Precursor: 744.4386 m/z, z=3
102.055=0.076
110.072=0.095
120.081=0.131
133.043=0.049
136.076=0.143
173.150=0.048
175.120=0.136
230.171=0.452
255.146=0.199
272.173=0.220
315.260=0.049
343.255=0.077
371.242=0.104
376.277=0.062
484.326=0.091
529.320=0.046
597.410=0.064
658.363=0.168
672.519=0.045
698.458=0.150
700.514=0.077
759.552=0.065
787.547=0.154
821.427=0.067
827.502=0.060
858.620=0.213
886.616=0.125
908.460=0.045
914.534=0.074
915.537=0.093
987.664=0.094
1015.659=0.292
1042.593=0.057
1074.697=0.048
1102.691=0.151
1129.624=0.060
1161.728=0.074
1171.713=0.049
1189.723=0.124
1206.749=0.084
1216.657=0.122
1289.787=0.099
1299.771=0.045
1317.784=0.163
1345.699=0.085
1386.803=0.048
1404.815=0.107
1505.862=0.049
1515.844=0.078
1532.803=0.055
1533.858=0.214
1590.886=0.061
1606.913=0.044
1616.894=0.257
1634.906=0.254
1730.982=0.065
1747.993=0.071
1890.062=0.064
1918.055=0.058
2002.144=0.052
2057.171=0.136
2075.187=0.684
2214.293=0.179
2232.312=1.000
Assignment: (+229.16)-LK(+229.16)SVESSQSETLIVPR
P(correct): 99%
Molecular formula: C92[13C]8H173N23[15N]2O31
Precursor error: +0.1 ppm
Share of listed intensity explained: 60%
Bond coverage: 15 of 15
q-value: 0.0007
From protein: Golgin subfamily A member 4 (GOLGA4, Q13439)
Residues: 1695-1710
Stretches of unproven order: none
Matched peaks:
imm(E) 102.055
y(1) 175.120
cleaved tag 230.171
y(2)-NH3 255.146
y(2) 272.173
a(1) 315.260
b(1) 343.255
y(3) 371.242
y(4) 484.326
y(5) 597.410
a(2) 672.519
y(6) 698.458
b(2) 700.514
a(3) 759.552
b(3) 787.547
y(7) 827.502
a(4) 858.620
b(4) 886.616
y(8) 914.534
a(5) 987.664
b(5) 1015.659
y(9) 1042.593
a(6) 1074.697
b(6) 1102.691
y(10) 1129.624
a(7) 1161.728
b(7)-H2O 1171.713
b(7) 1189.723
y(11) 1216.657
a(8) 1289.787
b(8)-H2O 1299.771
b(8) 1317.784
y(12) 1345.699
b(9)-H2O 1386.803
b(9) 1404.815
a(10) 1505.862
b(10)-H2O 1515.844
b(10) 1533.858
a(11) 1606.913
b(11)-H2O 1616.894
b(11) 1634.906
b(12) 1747.993

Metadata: Species sampled: Homo sapiens. Recorded for this sample: strain: iPSC line with NKX2-1 GFP and SFTPC tdTomato reporters; material: iPSC-derived alveolar epithelial type 2 cells; genotype: doxycycline-inducible KRAS G12D in AAVS1; extract: whole proteome; tmt mix: doxycycline vs vehicle. Digestion of the proteins employed trypsin. Measurements were performed with Q Exactive HF-X as the instrument. Fragment m/z values are singly charged equivalents where a charge could be assigned, and as recorded otherwise.